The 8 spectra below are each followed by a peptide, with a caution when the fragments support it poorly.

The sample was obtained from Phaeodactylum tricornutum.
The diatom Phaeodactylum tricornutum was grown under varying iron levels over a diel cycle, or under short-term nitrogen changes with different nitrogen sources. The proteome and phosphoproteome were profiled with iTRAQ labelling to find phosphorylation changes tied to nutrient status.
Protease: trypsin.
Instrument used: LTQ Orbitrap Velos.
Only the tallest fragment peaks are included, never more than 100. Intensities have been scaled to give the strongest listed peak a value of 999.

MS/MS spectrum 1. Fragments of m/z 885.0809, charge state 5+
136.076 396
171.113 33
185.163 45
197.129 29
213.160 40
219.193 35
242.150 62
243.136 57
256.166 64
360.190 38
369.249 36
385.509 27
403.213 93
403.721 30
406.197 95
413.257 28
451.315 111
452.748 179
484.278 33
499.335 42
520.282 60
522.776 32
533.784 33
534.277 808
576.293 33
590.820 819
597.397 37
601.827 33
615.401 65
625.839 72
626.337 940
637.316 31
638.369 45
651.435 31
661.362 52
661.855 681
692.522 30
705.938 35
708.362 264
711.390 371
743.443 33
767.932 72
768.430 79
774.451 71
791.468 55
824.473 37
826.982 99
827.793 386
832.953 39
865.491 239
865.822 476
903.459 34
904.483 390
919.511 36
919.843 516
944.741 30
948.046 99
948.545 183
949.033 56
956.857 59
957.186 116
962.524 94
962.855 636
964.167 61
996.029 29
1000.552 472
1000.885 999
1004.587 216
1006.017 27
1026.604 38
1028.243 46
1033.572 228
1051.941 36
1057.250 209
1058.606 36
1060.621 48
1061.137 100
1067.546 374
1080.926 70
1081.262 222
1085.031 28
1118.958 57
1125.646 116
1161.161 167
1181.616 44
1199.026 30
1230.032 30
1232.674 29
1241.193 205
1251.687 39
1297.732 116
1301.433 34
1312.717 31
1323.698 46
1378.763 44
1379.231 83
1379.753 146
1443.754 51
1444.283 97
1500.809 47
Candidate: (itraq8)-M(ox)GAGAPVYLAAVLEYLC(cam)AEILELAGNAARDNK(itraq8)K(itraq8) picked at isotope +1
How sure: high
Modified residues: an iTRAQ 8-plex tag on the N-terminus, oxidation on M1, carbamidomethylation on C17, an iTRAQ 8-plex tag on K32 and an iTRAQ 8-plex tag on K33 | Elemental formula: C175[13C]21H323N50[15N]3O57S2 | Monoisotopic mass: 4419.4062 Da
Fragment matches:
1000.885	y_21(3+) 13C
962.855	y_20(3+)
919.843	y_19(3+)
865.822	y_18(3+) 13C
1000.552	y_21(3+)
136.076	Imm-Y
904.483	b_7
827.793	y_17(3+)
1067.546	b_8
708.362	b_5
865.491	y_18(3+)
1033.572	y_22(3+)
1081.262	y_24(3+) 13C
1004.587	y_13(2+)
1057.250	y_23(3+)
1241.193	y_17(2+)
948.545	y_12(2+) 13C
1161.161	y_16(2+)
1297.732	y_18(2+)
1125.646	y_15(2+)
451.315	y_1
1061.137	y_14(2+)
826.982	y_10(2+)
948.046	y_12(2+)
406.197	internal LEY
774.451	y_16(3+)
1080.926	y_24(3+)
256.166	internal LAA
242.150	internal AAV
791.468	y_9(2+)
499.335	y_3(2+)
1251.687	b_10
360.190	internal PVY
705.938	y_7(2+)
637.316	b_4
1232.674	y_17-NH3(2+)

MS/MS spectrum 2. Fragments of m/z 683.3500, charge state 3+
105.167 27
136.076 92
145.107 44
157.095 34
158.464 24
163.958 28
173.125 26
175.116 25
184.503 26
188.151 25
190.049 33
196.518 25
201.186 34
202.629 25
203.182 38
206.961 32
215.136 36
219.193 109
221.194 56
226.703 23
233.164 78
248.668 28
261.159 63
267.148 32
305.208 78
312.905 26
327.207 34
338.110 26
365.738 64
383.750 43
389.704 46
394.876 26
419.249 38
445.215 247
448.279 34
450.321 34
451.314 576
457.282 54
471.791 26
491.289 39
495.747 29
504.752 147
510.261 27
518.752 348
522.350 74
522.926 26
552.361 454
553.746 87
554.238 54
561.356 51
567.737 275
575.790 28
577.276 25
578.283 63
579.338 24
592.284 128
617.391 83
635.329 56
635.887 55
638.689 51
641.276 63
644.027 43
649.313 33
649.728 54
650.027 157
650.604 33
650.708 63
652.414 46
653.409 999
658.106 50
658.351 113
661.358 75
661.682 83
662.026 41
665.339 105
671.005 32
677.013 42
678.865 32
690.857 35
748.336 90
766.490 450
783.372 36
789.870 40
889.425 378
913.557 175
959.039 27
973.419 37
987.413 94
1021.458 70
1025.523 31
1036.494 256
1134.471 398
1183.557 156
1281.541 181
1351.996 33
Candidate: (itraq8)-NT(ph)N(deam)GSQFFITTK(itraq8) picked at isotope +1
How sure: low
Fragment matches:
653.409	y_3
451.314	y_1
552.361	y_2
766.490	y_4
1134.471	b_7
889.425	b_6-H3PO4
1036.494	b_7-H3PO4
1281.541	b_8
913.557	y_5
1183.557	b_8-H3PO4
658.351	y_9-NH3(2+)
233.164	internal FI-CO
305.208	cleaved tag
261.159	internal FI
457.282	y_5(2+)
383.750	y_4(2+)
677.013	parent-H2O(3+)
419.249	b_1
215.136	internal IT
327.207	y_3(2+)
448.279	y_5-H2O(2+)

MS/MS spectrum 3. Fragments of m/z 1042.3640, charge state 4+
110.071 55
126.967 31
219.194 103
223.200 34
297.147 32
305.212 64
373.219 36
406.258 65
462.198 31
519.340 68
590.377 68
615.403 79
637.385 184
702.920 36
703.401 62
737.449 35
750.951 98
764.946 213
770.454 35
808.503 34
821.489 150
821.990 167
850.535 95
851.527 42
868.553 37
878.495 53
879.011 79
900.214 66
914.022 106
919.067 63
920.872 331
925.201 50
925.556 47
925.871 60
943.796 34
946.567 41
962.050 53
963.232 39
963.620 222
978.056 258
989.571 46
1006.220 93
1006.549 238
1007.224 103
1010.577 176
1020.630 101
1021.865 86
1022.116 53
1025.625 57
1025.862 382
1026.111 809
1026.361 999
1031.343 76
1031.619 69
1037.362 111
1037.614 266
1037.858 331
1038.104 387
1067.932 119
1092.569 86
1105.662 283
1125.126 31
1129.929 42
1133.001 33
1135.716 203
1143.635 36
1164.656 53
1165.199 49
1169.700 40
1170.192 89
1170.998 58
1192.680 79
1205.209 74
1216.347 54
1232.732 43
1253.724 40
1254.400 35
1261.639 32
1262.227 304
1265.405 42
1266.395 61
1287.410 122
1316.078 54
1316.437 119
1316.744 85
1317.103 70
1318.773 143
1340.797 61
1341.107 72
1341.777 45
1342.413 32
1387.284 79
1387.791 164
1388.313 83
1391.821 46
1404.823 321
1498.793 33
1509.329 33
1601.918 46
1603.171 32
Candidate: (itraq8)-TLAFLLPAM(ox)IHINAQPYLK(itraq8)PGDGPIVLVLAPTR picked at isotope +2
How sure: high
Modified residues: an iTRAQ 8-plex tag on the N-terminus, oxidation on M9 and an iTRAQ 8-plex tag on K19 | Elemental formula: C181[13C]14H319N47[15N]2O48S | Monoisotopic mass: 4163.4158 Da
Fragment matches:
1026.361	parent-CH4SO(4+) 13C2
1026.111	parent-CH4SO(4+) 13C
1038.104	parent-NH3(4+) 13C2
1025.862	parent-CH4SO(4+)
920.872	b_19(3+)
1037.858	parent-NH3(4+) 13C
1404.823	y_14
1262.227	y_21(2+)
1105.662	y_18(2+)
1037.614	parent-NH3(4+)
978.056	b_15(2+)
963.620	b_6
764.946	b_11(2+)
1135.716	y_11
1010.577	b_22(3+)
821.990	b_12(2+) 13C
1387.791	y_14-NH3
821.489	b_12(2+)
1318.773	y_22(2+)
1067.932	y_27(3+)
1037.362	parent-H2O(4+)
914.022	b_14(2+)
850.535	b_5
1170.192	y_19(2+) 13C
1387.284	y_23(2+)
1205.209	y_20(2+)
519.340	b_2
590.377	b_3
406.258	b_1
305.212	cleaved tag
919.067	y_15(2+)
110.071	Imm-H
1164.656	b_18(2+)
878.495	b_13(2+)
925.201	y_23(3+)
1391.821	b_10
1232.732	y_12-H2O
851.527	y_8-NH3
1253.724	y_32(3+)
1169.700	y_19(2+)
868.553	y_8
702.920	y_14(2+)
373.219	y_3
737.449	b_4

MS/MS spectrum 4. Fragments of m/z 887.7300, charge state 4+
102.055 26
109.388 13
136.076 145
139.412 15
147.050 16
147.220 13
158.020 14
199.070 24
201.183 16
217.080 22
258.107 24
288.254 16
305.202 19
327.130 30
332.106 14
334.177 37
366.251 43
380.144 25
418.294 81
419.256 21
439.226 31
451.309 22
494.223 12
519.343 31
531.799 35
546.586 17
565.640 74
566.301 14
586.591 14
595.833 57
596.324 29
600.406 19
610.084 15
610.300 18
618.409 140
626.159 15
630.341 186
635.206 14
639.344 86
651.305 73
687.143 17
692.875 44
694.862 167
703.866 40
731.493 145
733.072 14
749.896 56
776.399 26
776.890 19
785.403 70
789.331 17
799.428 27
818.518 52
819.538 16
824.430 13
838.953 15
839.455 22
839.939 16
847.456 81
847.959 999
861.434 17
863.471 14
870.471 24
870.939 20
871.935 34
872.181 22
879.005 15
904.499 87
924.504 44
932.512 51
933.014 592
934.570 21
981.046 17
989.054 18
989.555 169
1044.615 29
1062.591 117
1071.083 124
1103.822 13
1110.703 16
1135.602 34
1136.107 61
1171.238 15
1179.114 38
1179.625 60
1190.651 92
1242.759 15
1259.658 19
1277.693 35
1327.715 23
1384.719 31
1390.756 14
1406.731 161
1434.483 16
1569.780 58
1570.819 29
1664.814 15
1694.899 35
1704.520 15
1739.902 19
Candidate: (itraq8)-LTVLSDEQSEYIGIPVNGPFK(itraq8)PDTYR picked at isotope +1
How sure: high
Modified residues: an iTRAQ 8-plex tag on the N-terminus and an iTRAQ 8-plex tag on K21 | Elemental formula: C147[13C]14H252N38[15N]2O49 | Monoisotopic mass: 3545.8867 Da
Fragment matches:
847.959	y_12(2+)
933.014	y_14(2+)
989.555	y_15(2+)
1406.731	b_10
731.493	b_4
136.076	Imm-Y
618.409	b_3
1071.083	y_16(2+)
1062.591	b_7
1190.651	b_8
904.499	y_13(2+)
418.294	b_1
565.640	y_12(3+)
651.305	y_5
1136.107	y_17(2+) 13C
1179.625	y_18(2+) 13C
1569.780	b_11
749.896	y_10(2+)
818.518	b_5
924.504	y_14-NH3(2+)
692.875	y_9(2+)
1179.114	y_18(2+)
1694.899	y_12
1277.693	b_9
1135.602	y_17(2+)
519.343	b_2
439.226	y_3
799.428	y_11(2+)
102.055	Imm-E
380.144	internal SEY
258.107	internal EQ
199.070	internal SE-H2O
1327.715	y_8
839.455	y_12-NH3(2+)
217.080	internal SE
1259.658	b_9-H2O
600.406	b_3-H2O
1739.902	b_13
981.046	y_15-NH3(2+)
838.953	y_12-H2O(2+)
332.106	internal SDE

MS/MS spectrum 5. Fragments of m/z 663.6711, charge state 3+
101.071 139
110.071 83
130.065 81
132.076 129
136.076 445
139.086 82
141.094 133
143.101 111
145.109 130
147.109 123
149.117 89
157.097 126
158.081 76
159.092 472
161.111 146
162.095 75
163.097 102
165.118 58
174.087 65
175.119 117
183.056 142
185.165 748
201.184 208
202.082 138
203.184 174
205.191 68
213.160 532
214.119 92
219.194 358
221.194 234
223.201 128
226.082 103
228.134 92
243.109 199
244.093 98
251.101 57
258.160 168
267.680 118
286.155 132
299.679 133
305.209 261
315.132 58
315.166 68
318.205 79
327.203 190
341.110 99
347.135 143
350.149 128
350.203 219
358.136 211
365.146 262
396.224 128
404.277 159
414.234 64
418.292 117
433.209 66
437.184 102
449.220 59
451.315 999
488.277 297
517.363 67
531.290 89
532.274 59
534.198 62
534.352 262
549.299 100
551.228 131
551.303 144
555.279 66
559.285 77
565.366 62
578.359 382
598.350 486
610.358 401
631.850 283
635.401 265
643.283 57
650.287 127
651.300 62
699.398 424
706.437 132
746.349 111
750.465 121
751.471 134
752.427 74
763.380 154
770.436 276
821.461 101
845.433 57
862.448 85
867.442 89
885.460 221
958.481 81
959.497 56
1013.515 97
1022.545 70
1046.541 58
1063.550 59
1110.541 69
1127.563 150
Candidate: VLNSYWVNQDATM(ox)K(itraq8)
How sure: high
Modified residues: oxidation on M13 and an iTRAQ 8-plex tag on K14 | Elemental formula: C81[13C]7H137N22[15N]O27S | Monoisotopic mass: 1987.9980 Da
Fragment matches:
451.315	y_1
185.165	a_2
213.160	b_2
598.350	y_2
159.092	Imm-W
136.076	Imm-Y
699.398	y_3
770.436	y_4
635.401	y_3-CH4SO
534.352	y_2-CH4SO
365.146	internal NSY
305.209	cleaved tag
885.460	y_5
350.203	y_3(2+)
358.136	internal NQD
327.203	b_3
763.380	b_6
1127.563	y_7
347.135	internal NSY-H2O
101.071	Imm-Q
299.679	y_2(2+)
706.437	y_4-CH4SO
396.224	b_4-H2O
267.680	y_2-CH4SO(2+)
746.349	b_6-NH3
437.184	internal SYW
821.461	y_5-CH4SO
1013.515	y_6
867.442	y_5-H2O
862.448	b_7
958.481	b_8-H2O
318.205	y_3-CH4SO(2+)
559.285	b_5-H2O
752.427	y_4-H2O
1110.541	y_7-NH3
315.166	internal LNS
555.279	y_7-H2O(2+)
414.234	b_4
449.220	internal YWV

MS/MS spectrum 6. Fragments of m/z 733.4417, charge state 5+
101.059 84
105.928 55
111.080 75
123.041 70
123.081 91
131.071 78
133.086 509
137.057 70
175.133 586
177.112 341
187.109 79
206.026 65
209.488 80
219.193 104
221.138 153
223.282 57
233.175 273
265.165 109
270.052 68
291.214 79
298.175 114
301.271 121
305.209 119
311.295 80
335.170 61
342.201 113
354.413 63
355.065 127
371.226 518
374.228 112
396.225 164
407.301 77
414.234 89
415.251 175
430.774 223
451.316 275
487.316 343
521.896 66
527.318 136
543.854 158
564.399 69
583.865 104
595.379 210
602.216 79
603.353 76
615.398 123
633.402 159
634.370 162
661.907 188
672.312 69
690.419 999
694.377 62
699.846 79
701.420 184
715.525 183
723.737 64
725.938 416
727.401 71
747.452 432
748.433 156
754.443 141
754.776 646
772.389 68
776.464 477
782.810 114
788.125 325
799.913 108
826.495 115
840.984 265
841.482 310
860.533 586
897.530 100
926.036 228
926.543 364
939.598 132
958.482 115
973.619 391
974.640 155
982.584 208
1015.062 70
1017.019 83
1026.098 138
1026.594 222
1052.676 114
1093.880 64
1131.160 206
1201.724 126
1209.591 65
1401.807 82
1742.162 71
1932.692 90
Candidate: (itraq8)-LSELLLLDVTPLSLGLETAGGVMTTLIK(itraq8)R picked at isotope +1
How sure: high
Modified residues: an iTRAQ 8-plex tag on the N-terminus and an iTRAQ 8-plex tag on K28 | Elemental formula: C151[13C]14H289N39[15N]2O48S | Monoisotopic mass: 3661.1565 Da
Fragment matches:
690.419	y_10(2+)
754.776	y_19(3+) 13C
860.533	b_5
371.226	internal LSLG
776.464	y_12(2+)
747.452	b_4
725.938	y_11(2+)
973.619	b_6
926.543	y_15(2+) 13C
487.316	b_2-H2O
788.125	y_20(3+)
841.482	y_13(2+) 13C
840.984	y_13(2+)
926.036	y_15(2+)
1026.594	y_17(2+) 13C
982.584	y_16(2+)
1131.160	y_19(2+)
661.907	y_9(2+)
634.370	b_3
633.402	y_8(2+)
754.443	y_19(3+)
1026.098	y_17(2+)
1201.724	b_8
298.175	internal VTP
342.201	internal LLD
583.865	y_7(2+)
897.530	y_14(2+)
1401.807	y_24(2+)

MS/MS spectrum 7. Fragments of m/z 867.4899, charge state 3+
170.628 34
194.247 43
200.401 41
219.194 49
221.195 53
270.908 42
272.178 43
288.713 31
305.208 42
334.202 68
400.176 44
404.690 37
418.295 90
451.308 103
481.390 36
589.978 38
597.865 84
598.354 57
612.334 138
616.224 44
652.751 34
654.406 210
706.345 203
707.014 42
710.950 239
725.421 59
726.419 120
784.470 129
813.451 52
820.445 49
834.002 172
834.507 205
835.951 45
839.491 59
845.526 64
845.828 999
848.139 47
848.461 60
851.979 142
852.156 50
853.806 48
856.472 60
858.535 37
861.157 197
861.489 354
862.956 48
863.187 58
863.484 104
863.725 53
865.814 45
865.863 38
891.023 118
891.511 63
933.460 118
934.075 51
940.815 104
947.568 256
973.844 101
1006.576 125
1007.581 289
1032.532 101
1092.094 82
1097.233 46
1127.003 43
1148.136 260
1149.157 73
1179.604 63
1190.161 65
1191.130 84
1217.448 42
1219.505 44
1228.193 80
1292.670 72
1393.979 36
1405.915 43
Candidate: (itraq8)-LTK(itraq8)NEILM(ox)VNIGSTATGGR picked at isotope +1
How sure: medium
Fragment matches:
845.828	parent-CH4SO(3+)
861.489	parent-NH3(3+)
947.568	b_11(2+)
710.950	b_7(2+)
654.406	b_6(2+)
834.507	b_9(2+) 13C
706.345	y_8
861.157	parent-H2O(3+)
834.002	b_9(2+)
784.470	b_8(2+)
933.460	y_10
891.023	b_10(2+)
1032.532	y_11
418.295	b_1
597.865	b_5(2+)
1292.670	y_13

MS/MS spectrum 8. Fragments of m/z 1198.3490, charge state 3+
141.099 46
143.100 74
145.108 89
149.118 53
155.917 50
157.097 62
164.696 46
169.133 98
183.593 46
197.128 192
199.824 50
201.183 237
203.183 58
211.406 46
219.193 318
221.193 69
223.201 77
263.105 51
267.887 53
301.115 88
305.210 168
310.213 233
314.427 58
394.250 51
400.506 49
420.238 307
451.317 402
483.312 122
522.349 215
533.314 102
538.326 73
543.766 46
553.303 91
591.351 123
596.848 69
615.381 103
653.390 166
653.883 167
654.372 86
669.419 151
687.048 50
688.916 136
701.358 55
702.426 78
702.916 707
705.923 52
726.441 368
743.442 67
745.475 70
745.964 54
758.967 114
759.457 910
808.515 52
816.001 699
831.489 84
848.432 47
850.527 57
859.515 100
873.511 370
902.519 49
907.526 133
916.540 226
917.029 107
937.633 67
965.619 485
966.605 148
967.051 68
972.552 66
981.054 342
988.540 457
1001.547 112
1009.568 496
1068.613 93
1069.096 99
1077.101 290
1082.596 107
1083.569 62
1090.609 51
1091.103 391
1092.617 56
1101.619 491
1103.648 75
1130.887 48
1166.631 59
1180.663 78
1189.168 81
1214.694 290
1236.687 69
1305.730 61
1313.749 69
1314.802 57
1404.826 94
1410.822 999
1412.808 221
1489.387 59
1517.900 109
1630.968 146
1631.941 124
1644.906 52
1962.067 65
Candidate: (itraq8)-DLK(itraq8)PENVLISNEGYPVIIDFGFAK(itraq8) picked at isotope +2
How sure: high
Modified residues: an iTRAQ 8-plex tag on the N-terminus, an iTRAQ 8-plex tag on K3 and an iTRAQ 8-plex tag on K24 | Elemental formula: C146[13C]21H264N37[15N]3O46 | Monoisotopic mass: 3590.0164 Da
Fragment matches:
1410.822	y_10
759.457	b_8(2+)
702.916	b_7(2+)
816.001	b_9(2+)
1009.568	b_13(2+)
1101.619	y_7
965.619	b_3
988.540	y_6
451.317	y_1
1091.103	b_14(2+)
873.511	y_5
726.441	y_4
981.054	b_12(2+)
420.238	b_1
1214.694	y_8
310.213	internal PVI
916.540	b_11(2+)
522.349	y_2
197.128	internal PV
305.210	cleaved tag
653.390	b_6(2+)
669.419	y_3
1630.968	b_9
907.526	b_11-H2O(2+)
483.312	b_3(2+)
1517.900	b_8
1082.596	b_14-NH3(2+)
533.314	b_2
859.515	b_10(2+)
169.133	internal PV-CO
1404.826	b_7
301.115	internal NEG
1189.168	b_16(2+)
1180.663	b_16-NH3(2+)
1236.687	b_17-H2O(2+)
937.633	a_3
972.552	b_12-NH3(2+)
705.923	y_10(2+)